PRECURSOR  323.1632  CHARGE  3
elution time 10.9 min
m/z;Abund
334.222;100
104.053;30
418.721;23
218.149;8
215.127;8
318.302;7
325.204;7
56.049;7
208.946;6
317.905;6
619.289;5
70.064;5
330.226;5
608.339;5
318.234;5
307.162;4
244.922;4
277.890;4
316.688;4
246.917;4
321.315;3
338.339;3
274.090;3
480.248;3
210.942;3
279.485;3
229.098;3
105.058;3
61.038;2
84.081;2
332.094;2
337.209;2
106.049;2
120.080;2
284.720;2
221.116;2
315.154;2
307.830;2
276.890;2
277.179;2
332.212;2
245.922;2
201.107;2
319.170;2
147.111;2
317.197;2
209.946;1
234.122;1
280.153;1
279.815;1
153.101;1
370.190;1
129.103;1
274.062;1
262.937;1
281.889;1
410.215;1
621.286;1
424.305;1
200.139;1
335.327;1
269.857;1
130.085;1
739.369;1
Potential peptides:
- MPMKFDAK, probability 99%
Mods: none
Matched intensity: 30%
Cleavages seen: 6 of 7
Observed mass: 966.468 Da
Order taken from the database: F5-D6
Interpreted peaks:
147.111: y1
218.149: y2
480.248: y4
608.339: y5
739.369: y6
370.190: y6²⁺
418.721: y7²⁺
229.098: b2
129.103: y1-H2O
130.085: y1-NH3
200.139: y2-H2O
410.215: y7-NH3²⁺
201.107: a2
619.289: int(PMKFD)
70.064: imm(P)
84.081: imm(K-NH3)
104.053: imm(M)
120.080: imm(F)

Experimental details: Enzyme used for proteolysis: trypsin. Ion dissociation was performed by CID.